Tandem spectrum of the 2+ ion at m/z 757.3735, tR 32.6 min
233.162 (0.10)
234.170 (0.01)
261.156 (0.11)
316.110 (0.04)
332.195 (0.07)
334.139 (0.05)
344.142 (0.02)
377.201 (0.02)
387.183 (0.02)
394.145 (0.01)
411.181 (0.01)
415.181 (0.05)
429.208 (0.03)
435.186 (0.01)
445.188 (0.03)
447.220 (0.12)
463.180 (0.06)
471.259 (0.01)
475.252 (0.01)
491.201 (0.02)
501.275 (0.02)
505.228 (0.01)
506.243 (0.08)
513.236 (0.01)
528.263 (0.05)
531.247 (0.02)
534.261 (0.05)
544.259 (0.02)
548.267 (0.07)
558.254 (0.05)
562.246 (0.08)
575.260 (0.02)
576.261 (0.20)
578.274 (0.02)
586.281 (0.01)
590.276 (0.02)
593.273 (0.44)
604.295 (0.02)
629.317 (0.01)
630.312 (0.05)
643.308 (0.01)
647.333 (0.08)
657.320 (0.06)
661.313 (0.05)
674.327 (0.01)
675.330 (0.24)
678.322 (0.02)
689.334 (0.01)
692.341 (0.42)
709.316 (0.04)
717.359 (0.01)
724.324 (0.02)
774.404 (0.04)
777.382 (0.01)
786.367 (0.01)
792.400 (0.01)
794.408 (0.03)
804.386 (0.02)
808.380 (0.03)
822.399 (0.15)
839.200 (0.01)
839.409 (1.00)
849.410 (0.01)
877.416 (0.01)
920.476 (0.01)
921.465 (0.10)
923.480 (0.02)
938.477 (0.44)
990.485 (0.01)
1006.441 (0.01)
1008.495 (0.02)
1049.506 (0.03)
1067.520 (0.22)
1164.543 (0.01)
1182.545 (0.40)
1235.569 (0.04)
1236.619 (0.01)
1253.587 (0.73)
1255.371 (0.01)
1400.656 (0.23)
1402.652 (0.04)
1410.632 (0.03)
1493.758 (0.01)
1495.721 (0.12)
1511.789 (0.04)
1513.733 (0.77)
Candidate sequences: {"LFADEVFVSEETK": "almost certain, 99%"}
Elemental formula: C69H104N14O24; Monoisotopic mass: 1512.7348 Da; Precursor mass error: -1.5 ppm; Organism: Periconia digitata
Assigned peaks:
m/z 839.409: y7
m/z 1513.733: precursor
m/z 1253.587: y11
m/z 593.273: y5
m/z 938.477: y8
m/z 692.341: y6
m/z 1182.545: y10
m/z 675.330: b6
m/z 1400.656: y12
m/z 1067.520: y9
m/z 576.261: b5
m/z 822.399: b7
m/z 447.220: b4
m/z 261.156: b2
m/z 233.162: a2
m/z 921.465: b8
m/z 647.333: a6
m/z 506.243: y4
m/z 548.267: a5
m/z 332.195: b3
m/z 657.320: b6-H2O
m/z 463.180: int(FADE)
m/z 558.254: b5-H2O
m/z 415.181: int(ADEV)
m/z 334.139: int(FAD)
m/z 534.261: y9++
m/z 1235.569: y11-H2O
m/z 316.110: int(ADE)
m/z 794.408: a7
m/z 429.208: b4-H2O
m/z 445.188: int(VSEE)
m/z 1049.506: y9-H2O
m/z 575.260: y5-H2O
m/z 1008.495: b9
m/z 344.142: int(DEV)
m/z 377.201: y3
m/z 804.386: b7-H2O
m/z 475.252: int(EVFV)
m/z 990.485: b9-H2O
m/z 1164.543: y10-H2O
m/z 674.327: y6-H2O

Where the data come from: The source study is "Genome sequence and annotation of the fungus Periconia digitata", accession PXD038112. Sample from Periconia digitata. Mycelium ground in liquid nitrogen, sequential Tris/NaCl/urea/guanidine extraction, reduction, alkylation, trypsin digestion, C18 cleanup; nanoUHPLC timsTOF Pro PASEF DDA, Aurora C18 column, 57 min gradient. Experimental condition: strain: Y3 (CNCM I-4278); material: mycelium. Protease used: trypsin. Mass spectrometer used: timsTOF Pro.